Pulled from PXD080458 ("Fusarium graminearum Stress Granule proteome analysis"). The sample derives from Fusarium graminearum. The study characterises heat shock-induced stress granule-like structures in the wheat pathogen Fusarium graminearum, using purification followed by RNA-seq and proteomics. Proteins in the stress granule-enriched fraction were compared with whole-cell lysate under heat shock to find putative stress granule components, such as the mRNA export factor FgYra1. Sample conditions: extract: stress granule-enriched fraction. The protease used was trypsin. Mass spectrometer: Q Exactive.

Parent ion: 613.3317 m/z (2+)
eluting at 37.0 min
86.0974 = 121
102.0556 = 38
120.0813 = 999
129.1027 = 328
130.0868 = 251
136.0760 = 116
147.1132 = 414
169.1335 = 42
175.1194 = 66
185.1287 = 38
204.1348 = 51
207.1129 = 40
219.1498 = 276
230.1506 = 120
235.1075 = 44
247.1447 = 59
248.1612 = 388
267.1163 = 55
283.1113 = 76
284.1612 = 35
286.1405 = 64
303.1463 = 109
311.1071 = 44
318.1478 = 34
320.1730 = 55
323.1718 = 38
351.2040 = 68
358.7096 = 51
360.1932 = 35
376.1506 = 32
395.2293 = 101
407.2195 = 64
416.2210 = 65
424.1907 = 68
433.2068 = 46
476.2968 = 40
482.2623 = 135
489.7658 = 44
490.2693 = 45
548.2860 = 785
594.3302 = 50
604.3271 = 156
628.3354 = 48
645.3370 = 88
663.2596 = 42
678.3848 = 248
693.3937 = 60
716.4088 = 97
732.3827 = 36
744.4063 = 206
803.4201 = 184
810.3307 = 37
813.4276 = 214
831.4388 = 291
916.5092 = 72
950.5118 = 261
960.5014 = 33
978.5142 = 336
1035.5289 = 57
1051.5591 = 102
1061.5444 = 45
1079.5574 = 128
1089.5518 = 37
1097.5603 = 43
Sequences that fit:
  YRIDPVSFTK (confident, 99%)
Mods: none
Elemental formula: C57H88N14O16
Theoretical neutral mass: 1224.6503 Da
Mass error: -1.2 ppm
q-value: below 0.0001
Order taken from the database: Y1-R2, I3-D4
Fragment assignments:
86.0974 = 121 [L/I immonium]
102.0556 = 38 [n/a]
120.0813 = 999 [F immonium]
129.1027 = 328 [y1-H2O]
130.0868 = 251 [y1-NH3]
136.0760 = 116 [Y immonium]
147.1132 = 414 [y1]
169.1335 = 42 [n/a]
175.1194 = 66 [n/a]
185.1287 = 38 [n/a]
204.1348 = 51 [n/a]
207.1129 = 40 [int(SF-CO)]
219.1498 = 276 [n/a]
230.1506 = 120 [y2-H2O]
235.1075 = 44 [int(SF)]
247.1447 = 59 [n/a]
248.1612 = 388 [y2]
267.1163 = 55 [n/a]
283.1113 = 76 [n/a]
284.1612 = 35 [int(PVS)]
286.1405 = 64 [n/a]
303.1463 = 109 [b2-NH3]
311.1071 = 44 [n/a]
318.1478 = 34 [n/a]
320.1730 = 55 [b2]
323.1718 = 38 [b5++]
351.2040 = 68 [n/a]
358.7096 = 51 [n/a]
360.1932 = 35 [n/a]
376.1506 = 32 [n/a]
395.2293 = 101 [y3]
407.2195 = 64 [b7-H2O++]
416.2210 = 65 [b7++]
424.1907 = 68 [n/a]
433.2068 = 46 [n/a]
476.2968 = 40 [n/a]
482.2623 = 135 [y4]
489.7658 = 44 [n/a]
490.2693 = 45 [n/a]
548.2860 = 785 [b4]
594.3302 = 50 [n/a]
604.3271 = 156 [p-H2O++]
628.3354 = 48 [n/a]
645.3370 = 88 [b5]
663.2596 = 42 [n/a]
678.3848 = 248 [y6]
693.3937 = 60 [n/a]
716.4088 = 97 [a6]
732.3827 = 36 [n/a]
744.4063 = 206 [b6]
803.4201 = 184 [n/a]
810.3307 = 37 [n/a]
813.4276 = 214 [b7-H2O]
831.4388 = 291 [b7]
916.5092 = 72 [n/a]
950.5118 = 261 [a8]
960.5014 = 33 [b8-H2O]
978.5142 = 336 [b8]
1035.5289 = 57 [n/a]
1051.5591 = 102 [a9]
1061.5444 = 45 [b9-H2O]
1079.5574 = 128 [b9]
1089.5518 = 37 [n/a]
1097.5603 = 43 [n/a]